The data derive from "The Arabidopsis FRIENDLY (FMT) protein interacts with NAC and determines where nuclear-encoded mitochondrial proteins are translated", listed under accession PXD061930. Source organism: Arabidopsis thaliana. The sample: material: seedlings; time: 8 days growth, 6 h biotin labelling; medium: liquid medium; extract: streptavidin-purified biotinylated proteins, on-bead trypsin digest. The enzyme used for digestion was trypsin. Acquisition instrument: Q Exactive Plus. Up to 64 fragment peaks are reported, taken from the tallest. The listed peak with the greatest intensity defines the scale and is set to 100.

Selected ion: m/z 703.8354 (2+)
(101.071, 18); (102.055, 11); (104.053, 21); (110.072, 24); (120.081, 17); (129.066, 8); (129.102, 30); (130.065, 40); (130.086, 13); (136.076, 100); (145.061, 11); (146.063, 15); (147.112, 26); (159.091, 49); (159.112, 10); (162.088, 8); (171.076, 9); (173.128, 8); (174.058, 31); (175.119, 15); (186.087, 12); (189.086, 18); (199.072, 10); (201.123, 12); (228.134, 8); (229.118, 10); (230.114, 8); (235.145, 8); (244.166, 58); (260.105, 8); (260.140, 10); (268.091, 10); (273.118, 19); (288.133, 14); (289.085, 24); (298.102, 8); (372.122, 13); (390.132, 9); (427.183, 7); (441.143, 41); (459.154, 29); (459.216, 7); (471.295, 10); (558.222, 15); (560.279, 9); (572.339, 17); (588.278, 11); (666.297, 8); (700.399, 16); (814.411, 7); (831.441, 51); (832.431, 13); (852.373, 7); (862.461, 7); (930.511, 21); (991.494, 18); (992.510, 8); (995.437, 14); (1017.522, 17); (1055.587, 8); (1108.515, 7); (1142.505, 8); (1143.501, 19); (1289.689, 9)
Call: (+42.01)-MDTSVMQTNLPK 99%
Intensity explained: 38%
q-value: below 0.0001
Peak annotations: {"101.071": "immonium Q", "104.053": "immonium M", "129.102": "y1-H2O", "130.086": "y1-NH3", "146.063": "a1", "147.112": "y1", "174.058": "b1", "244.166": "y2", "289.085": "b2", "372.122": "b3-H2O", "390.132": "b3", "459.154": "b4-H2O", "471.295": "y4", "558.222": "b5-H2O", "572.339": "y5", "700.399": "y6", "814.411": "y7-NH3", "831.441": "y7", "930.511": "y8"}